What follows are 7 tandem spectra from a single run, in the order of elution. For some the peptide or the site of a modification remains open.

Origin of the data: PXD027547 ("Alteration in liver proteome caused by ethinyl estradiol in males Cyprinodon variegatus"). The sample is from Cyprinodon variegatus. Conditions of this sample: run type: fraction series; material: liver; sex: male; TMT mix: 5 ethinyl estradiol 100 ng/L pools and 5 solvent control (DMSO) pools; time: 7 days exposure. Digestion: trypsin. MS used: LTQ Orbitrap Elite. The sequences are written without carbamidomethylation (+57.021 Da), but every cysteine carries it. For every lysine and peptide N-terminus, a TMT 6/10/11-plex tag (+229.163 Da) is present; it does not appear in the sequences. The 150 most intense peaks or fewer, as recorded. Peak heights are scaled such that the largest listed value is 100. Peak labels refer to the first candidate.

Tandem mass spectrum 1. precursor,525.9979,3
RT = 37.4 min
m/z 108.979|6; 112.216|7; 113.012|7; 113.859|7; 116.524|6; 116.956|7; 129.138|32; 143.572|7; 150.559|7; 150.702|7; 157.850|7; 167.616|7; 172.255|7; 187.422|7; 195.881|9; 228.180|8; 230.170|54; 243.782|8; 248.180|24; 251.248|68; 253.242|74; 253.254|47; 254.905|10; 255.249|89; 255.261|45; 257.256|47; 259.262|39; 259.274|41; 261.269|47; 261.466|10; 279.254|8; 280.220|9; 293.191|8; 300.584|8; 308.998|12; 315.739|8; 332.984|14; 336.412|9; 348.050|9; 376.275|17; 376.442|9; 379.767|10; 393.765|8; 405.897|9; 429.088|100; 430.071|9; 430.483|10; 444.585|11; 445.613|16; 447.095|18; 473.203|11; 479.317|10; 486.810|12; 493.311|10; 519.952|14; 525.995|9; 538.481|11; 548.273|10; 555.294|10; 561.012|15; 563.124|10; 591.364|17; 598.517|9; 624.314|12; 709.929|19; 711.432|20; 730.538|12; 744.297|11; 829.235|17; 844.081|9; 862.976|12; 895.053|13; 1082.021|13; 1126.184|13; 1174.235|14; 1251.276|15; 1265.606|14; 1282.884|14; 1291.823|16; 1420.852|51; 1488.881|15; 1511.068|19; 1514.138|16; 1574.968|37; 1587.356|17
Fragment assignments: none
Proposed peptide: not identified

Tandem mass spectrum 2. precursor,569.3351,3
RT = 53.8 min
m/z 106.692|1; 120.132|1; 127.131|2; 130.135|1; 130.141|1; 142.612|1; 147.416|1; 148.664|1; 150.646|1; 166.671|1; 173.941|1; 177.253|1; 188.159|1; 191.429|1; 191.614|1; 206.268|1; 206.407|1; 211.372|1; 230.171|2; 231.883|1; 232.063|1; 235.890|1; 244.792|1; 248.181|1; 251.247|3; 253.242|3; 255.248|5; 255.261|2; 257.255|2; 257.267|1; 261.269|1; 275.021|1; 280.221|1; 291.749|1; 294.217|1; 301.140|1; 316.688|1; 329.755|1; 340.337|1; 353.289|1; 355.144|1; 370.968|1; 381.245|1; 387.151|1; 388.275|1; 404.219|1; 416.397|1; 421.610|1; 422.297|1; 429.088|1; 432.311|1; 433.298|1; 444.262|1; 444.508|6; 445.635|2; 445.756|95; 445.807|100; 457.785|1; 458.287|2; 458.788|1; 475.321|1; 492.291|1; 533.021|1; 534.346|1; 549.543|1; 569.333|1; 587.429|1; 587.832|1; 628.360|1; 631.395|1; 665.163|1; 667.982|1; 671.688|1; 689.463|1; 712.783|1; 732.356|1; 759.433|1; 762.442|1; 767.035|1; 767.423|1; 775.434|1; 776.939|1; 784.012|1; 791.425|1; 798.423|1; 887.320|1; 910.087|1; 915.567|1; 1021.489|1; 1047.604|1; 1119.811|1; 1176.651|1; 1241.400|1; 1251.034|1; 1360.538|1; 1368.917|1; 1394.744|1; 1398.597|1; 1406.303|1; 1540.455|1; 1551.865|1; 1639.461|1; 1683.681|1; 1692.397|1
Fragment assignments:
433.298,y2 +GK
534.346,y3 +T
631.395,y4 +P
791.425,y5 +C
587.429,b1 +K
294.217,b1 2+
915.567,b4 +VND
458.287,b4 2+
628.360,b7-H2O 2+
569.333,precursor 3+
230.171,intact tag
127.131,reporter ion
130.135,reporter ion
130.141,reporter ion
458.788,b4 2+ iso1
Proposed peptide: KVNDCPTGK (tentative, 50%)

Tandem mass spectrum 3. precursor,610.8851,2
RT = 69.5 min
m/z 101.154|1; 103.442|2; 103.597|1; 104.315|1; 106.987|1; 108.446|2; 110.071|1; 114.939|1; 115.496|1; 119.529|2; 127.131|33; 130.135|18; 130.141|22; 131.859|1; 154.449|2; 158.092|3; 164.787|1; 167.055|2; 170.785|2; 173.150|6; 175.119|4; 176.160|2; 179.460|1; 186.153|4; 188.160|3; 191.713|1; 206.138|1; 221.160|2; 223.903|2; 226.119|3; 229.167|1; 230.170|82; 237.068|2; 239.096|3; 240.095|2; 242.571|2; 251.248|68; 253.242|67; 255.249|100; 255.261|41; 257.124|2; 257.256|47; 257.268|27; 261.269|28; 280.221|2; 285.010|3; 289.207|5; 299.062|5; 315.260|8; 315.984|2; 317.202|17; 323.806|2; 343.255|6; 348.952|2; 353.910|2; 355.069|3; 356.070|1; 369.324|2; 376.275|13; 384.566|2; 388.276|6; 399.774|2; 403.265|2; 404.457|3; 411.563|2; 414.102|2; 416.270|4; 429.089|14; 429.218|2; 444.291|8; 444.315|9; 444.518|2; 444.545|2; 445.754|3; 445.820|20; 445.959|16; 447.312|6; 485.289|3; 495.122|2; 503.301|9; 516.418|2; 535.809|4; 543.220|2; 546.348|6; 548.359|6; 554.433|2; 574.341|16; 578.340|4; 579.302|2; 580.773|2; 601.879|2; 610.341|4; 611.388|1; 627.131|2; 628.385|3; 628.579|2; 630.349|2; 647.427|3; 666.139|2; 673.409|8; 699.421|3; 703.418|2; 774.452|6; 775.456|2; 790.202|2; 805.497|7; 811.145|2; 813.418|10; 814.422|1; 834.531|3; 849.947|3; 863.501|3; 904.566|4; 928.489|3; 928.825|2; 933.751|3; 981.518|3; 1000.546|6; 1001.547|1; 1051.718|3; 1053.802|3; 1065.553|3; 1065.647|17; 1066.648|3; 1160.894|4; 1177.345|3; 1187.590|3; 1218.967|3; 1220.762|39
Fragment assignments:
376.275,y1 +K
548.359,y3 +AT
647.427,y4 +V
805.497,y6 +TG
904.566,y7 +V
317.202,b1 +S
416.270,b2 +V
574.341,b4 +TG
673.409,b5 +V
289.207,a1
388.276,a2
546.348,a4
601.879,precursor-H2O 2+
1220.762,precursor
230.170,intact tag
127.131,reporter ion
130.135,reporter ion
130.141,reporter ion
Proposed peptide: SVTGVATK (doubtful, 30%); else SVTGVTAK (doubtful, 15%)
The peaks leave doubt about the order of one residue pair.

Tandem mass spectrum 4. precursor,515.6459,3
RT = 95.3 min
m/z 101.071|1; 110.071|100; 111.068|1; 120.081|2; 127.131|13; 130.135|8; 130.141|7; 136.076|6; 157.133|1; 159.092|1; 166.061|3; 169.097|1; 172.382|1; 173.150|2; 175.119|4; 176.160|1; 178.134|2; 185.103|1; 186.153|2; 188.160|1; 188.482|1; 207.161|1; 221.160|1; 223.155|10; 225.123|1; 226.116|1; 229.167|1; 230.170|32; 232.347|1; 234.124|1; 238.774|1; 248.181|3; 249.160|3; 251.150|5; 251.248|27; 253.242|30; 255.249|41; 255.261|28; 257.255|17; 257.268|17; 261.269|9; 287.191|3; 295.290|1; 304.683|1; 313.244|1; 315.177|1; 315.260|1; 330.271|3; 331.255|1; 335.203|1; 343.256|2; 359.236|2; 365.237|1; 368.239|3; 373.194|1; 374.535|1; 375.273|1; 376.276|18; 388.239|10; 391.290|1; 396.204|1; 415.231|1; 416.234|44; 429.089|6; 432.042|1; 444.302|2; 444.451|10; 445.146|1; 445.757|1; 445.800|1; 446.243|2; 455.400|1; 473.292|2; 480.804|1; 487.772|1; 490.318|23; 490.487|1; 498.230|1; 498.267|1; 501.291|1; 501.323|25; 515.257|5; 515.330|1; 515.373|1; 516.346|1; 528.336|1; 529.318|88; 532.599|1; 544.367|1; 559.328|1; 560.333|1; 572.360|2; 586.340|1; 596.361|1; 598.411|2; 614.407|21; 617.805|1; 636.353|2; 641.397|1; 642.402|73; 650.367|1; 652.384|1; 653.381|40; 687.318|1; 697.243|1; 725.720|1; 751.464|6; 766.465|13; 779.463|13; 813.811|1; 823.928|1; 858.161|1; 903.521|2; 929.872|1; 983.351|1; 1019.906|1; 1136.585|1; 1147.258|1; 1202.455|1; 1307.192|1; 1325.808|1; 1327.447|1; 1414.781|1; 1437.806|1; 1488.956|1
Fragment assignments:
376.276,y1 +K
490.318,y2 +N
653.381,y3 +Y
766.465,y4 +I
903.521,y5 +H
287.191,b1 +G
416.234,b2 +E
529.318,b3 +L
642.402,b4 +I
779.463,b5 +H
473.292,y2-NH3
636.353,y3-NH3
388.239,a2
501.323,a3
614.407,a4
751.464,a5
223.155,int. IH-CO
251.150,int. IH
110.071,H immonium
136.076,Y immonium
230.170,intact tag
127.131,reporter ion
130.135,reporter ion
130.141,reporter ion
Proposed peptide: GELIHIYNK (confident, 99%)
Chemical formula: C66[13C]8H119N15[15N]2O18
Precursor error: +2.0 ppm
Stretches of unproven order: none

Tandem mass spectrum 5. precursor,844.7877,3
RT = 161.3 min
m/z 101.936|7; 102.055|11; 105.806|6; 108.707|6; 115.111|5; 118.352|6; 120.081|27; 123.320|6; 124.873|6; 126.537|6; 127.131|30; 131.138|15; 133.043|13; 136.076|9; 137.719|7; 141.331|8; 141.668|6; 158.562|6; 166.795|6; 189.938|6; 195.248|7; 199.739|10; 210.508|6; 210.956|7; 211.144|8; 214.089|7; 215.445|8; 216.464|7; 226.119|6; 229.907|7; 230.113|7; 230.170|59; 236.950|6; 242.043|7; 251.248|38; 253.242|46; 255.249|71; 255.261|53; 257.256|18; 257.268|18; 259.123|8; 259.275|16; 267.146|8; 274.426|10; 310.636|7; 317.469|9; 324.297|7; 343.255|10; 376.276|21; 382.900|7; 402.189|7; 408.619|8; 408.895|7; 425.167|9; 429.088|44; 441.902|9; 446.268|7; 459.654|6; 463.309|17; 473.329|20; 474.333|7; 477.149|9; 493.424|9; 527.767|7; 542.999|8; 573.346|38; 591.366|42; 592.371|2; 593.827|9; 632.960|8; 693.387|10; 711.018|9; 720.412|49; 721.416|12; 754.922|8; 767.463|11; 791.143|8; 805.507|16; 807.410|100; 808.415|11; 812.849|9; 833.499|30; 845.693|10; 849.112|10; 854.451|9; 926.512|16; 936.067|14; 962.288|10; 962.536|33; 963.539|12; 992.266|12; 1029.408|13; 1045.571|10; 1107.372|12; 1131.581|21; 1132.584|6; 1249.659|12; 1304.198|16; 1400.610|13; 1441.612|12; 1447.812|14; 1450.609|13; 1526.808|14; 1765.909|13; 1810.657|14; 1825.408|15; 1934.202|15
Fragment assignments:
376.276,y1 +K
463.309,y2 +S
591.366,y4 +GA
926.512,y7 +STF
573.346,b3 +TLE
720.412,b4 +F
833.499,b5 +L
962.536,b6 +E
1045.571,b7-H2O
805.507,a5
102.055,E immonium
120.081,F immonium
133.043,C(cam) immonium
230.170,intact tag
127.131,reporter ion
131.138,reporter ion
592.371,y4 iso1
721.416,b4 iso1
963.539,b6 iso1
Proposed peptide: TLEFLETQGVCVSTFGASK (fairly confident, 90%)
Chemical formula: C107[13C]8H184N24[15N]2O35S
Precursor error: +2.6 ppm
Stretches of unproven order: T1-E3, T7-V12, S13-F15, G16-A17

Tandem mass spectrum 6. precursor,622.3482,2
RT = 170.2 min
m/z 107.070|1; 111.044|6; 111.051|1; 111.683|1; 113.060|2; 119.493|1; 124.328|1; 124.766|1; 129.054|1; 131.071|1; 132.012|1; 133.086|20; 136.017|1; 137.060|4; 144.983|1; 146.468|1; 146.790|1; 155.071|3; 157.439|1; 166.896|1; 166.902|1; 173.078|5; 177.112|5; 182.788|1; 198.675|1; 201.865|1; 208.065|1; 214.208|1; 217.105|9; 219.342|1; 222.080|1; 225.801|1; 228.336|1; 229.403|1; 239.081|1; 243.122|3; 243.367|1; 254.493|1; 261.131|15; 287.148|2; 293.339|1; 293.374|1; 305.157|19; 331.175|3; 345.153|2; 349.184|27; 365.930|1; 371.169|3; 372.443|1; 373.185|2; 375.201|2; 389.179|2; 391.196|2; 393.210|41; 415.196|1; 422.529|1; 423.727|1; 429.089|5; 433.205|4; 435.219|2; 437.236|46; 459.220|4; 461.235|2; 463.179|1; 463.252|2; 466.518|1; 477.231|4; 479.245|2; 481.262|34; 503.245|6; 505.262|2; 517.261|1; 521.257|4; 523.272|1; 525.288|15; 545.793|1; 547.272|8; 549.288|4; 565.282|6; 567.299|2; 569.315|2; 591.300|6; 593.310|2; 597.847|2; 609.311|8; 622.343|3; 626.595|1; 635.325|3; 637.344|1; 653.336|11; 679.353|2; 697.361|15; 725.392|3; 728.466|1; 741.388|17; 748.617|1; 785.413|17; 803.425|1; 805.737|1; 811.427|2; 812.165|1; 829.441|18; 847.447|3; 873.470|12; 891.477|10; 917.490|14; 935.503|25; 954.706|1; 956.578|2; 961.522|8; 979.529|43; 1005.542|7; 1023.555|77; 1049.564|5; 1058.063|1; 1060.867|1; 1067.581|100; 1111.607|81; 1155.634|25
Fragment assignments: none
Proposed peptide: not identified

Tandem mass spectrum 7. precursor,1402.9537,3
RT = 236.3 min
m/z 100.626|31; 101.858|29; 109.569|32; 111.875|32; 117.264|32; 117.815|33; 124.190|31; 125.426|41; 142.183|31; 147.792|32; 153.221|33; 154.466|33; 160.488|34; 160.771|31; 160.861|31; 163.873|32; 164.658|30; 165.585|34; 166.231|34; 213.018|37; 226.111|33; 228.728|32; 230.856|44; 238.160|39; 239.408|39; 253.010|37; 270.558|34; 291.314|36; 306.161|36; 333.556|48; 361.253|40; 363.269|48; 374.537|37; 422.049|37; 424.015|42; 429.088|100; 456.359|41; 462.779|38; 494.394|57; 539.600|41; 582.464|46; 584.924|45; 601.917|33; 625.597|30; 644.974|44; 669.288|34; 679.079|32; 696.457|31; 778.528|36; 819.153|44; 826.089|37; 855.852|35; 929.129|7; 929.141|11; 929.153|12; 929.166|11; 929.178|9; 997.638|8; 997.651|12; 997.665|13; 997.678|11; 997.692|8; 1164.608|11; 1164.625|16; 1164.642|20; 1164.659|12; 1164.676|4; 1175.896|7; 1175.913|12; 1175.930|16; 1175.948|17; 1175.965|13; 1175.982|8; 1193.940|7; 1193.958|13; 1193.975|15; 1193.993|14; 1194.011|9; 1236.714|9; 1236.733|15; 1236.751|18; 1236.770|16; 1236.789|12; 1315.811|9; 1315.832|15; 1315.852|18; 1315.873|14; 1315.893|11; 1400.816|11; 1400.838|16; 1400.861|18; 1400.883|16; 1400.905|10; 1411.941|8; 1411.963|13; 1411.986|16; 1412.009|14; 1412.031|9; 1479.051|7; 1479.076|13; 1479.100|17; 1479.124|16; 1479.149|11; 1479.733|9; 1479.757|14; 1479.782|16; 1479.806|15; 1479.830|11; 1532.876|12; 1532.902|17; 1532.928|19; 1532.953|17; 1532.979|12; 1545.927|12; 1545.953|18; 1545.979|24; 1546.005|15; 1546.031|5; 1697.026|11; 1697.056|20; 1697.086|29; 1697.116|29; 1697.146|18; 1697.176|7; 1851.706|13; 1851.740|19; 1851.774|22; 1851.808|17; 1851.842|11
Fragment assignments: none
Proposed peptide: no confident match